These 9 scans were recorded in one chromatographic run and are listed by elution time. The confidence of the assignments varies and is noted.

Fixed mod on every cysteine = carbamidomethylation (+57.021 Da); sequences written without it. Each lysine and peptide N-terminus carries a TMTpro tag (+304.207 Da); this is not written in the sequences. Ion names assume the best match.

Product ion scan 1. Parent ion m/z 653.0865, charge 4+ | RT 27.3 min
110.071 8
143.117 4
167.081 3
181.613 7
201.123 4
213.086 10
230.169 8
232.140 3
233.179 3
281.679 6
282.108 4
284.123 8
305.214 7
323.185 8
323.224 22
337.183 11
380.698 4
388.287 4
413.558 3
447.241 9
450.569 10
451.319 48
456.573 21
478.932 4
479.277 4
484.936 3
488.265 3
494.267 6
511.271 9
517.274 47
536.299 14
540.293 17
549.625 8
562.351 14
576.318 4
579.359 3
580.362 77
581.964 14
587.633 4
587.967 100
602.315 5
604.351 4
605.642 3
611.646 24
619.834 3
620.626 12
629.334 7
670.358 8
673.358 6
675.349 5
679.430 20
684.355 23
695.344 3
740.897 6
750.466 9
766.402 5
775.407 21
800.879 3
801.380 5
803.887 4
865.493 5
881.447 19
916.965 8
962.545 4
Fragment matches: none made
Peptide call: no peptide assigned

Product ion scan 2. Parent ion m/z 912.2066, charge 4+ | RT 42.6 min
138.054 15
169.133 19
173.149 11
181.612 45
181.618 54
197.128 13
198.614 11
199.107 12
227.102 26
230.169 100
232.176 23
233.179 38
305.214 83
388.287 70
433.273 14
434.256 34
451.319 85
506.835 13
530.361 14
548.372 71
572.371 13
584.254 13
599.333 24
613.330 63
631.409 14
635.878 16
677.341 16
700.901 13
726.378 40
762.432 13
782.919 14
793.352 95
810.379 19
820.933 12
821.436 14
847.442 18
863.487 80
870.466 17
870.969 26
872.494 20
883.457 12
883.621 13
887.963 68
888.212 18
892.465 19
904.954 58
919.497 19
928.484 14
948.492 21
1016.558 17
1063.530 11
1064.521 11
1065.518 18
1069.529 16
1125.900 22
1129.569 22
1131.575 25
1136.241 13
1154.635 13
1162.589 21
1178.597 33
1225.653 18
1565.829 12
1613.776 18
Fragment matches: none made
Peptide call: not identified

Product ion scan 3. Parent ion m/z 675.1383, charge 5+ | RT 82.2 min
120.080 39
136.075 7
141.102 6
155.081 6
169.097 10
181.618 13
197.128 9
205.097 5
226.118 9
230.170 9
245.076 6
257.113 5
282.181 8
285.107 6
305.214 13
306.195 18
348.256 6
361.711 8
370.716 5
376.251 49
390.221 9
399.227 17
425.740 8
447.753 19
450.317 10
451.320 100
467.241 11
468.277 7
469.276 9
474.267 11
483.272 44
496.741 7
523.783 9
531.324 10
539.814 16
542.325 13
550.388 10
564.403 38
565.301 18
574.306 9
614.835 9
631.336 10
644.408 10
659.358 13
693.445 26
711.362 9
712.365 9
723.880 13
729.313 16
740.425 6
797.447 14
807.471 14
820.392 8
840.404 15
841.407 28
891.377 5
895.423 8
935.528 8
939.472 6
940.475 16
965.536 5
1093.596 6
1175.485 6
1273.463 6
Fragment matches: 451.320 (y1 +K) | 564.403 (y2 +L) | 693.445 (y3 +E) | 376.251 (b1 +A) | 895.423 (b6) | 542.325 (b3-H3PO4) | 740.425 (b5-H3PO4) | 820.392 (b5-H2O) | 797.447 (b6-H3PO4) | 965.536 (b8-H3PO4) | 348.256 (a1) | 226.118 (internal GPA) | 282.181 (internal PAL) | 305.214 (whole tag)
Peptide call: APS(+79.97)PTGPALISGAS(+79.97)PVHCAADGTVELK
Confidence in the match: likely, 65%
Not ruled out: APS(+79.97)PTGPALIS(+79.97)GASPVHCAADGTVELK - unlikely, 20%
Too few site-determining ions to place the modification firmly.

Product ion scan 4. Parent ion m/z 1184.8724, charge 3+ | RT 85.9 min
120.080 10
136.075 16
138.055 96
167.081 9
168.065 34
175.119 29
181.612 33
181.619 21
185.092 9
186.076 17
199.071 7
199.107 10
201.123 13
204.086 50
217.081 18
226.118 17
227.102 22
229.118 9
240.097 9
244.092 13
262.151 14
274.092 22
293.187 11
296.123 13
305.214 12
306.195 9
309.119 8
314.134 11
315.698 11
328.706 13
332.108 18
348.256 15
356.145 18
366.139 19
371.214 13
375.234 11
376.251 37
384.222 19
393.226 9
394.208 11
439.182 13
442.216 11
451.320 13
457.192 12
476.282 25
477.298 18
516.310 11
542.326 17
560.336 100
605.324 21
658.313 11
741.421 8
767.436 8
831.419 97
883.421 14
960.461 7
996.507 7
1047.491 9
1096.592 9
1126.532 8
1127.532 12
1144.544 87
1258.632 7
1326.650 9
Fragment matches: none made
Peptide call: none found

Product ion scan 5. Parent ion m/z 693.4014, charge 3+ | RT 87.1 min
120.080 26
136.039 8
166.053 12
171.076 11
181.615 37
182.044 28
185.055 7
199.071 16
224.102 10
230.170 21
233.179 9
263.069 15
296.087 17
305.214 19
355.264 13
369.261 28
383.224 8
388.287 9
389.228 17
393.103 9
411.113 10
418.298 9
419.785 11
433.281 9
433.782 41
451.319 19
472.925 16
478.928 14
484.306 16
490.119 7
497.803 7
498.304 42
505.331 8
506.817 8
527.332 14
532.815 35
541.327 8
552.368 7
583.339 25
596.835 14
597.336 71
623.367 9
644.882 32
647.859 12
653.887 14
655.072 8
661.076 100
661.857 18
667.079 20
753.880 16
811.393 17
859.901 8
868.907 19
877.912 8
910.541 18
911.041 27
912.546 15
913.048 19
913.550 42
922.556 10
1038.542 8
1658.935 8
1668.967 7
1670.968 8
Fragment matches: none made
Peptide call: no reliable match

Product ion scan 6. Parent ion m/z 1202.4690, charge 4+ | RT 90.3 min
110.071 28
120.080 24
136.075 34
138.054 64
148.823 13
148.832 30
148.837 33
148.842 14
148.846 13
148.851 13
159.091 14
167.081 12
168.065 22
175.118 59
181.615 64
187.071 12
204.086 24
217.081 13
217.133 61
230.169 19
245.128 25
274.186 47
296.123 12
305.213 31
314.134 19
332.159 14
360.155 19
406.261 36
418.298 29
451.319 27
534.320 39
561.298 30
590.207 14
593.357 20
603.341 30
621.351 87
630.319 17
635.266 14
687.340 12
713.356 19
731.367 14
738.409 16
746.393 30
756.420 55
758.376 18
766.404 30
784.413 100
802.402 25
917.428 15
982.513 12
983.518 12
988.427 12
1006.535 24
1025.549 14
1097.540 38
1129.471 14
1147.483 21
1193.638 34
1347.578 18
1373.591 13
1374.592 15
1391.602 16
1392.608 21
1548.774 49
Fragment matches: none made
Peptide call: unidentified

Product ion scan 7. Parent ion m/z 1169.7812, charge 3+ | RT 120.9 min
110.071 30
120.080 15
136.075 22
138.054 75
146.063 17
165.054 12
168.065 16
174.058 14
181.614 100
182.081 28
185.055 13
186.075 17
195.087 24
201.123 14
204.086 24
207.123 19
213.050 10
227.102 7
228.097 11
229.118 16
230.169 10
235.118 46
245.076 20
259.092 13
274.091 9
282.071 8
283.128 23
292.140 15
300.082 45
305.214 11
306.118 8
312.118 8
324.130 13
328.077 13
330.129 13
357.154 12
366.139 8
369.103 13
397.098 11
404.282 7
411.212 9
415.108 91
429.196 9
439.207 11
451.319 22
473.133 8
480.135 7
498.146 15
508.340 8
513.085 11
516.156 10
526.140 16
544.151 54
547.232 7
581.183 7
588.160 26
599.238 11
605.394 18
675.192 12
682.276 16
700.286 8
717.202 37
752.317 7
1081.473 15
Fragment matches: none made
Peptide call: unidentified

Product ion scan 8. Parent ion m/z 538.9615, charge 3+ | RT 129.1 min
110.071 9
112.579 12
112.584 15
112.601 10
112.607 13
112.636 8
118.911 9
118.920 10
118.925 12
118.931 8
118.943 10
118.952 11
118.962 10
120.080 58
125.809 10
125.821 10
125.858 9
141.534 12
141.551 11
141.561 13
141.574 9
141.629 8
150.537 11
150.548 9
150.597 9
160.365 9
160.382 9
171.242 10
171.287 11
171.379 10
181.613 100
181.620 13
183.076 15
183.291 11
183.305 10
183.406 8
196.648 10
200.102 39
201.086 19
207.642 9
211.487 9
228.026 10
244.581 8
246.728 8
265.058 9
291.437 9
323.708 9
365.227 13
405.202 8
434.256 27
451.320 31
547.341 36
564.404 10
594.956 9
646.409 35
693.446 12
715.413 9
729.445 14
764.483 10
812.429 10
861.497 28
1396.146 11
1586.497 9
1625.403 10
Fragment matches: 434.256 (b1 +E) | 547.341 (b2 +I) | 646.409 (b3 +V) | 861.497 (b5 +TN) | 201.086 (y2-H2O) | 729.445 (b4-H2O) | 120.080 (F immonium)
Peptide call: EIVTNFLAGFEA
Confidence in the match: likely, 65%

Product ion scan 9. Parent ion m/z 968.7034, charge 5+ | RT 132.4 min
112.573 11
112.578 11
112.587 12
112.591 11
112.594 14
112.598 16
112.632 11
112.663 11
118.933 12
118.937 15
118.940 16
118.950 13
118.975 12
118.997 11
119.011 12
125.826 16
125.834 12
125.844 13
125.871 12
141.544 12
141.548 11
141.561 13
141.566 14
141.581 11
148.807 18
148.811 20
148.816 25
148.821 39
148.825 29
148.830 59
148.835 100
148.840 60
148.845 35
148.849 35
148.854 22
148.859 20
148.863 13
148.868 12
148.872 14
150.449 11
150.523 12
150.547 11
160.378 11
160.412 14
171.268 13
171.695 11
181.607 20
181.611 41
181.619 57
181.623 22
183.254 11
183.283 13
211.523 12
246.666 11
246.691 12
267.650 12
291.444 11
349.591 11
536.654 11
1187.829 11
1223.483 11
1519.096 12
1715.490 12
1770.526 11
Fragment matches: none made
Peptide call: no confident match

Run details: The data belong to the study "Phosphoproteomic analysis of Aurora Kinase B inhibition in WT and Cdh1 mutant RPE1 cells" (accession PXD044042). The material is from Homo sapiens. The study asks how inhibition of Aurora kinase B with barasertib changes protein phosphorylation in wild-type and Cdh1 mutant RPE1 cells. Conditions were multiplexed with TMT16 labelling, and phosphopeptides were enriched and analysed; both runs hold the pooled labelled mix. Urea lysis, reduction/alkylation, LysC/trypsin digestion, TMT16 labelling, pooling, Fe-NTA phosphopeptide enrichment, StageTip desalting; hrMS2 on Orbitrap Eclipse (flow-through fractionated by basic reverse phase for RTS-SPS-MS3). Conditions of this sample: strain: RPE1; material: cells; tmt mix: wild type and Cdh1 mutant, barasertib and untreated. For digestion, trypsin was used. Which instrument and fragmentation? Orbitrap Eclipse and HCD.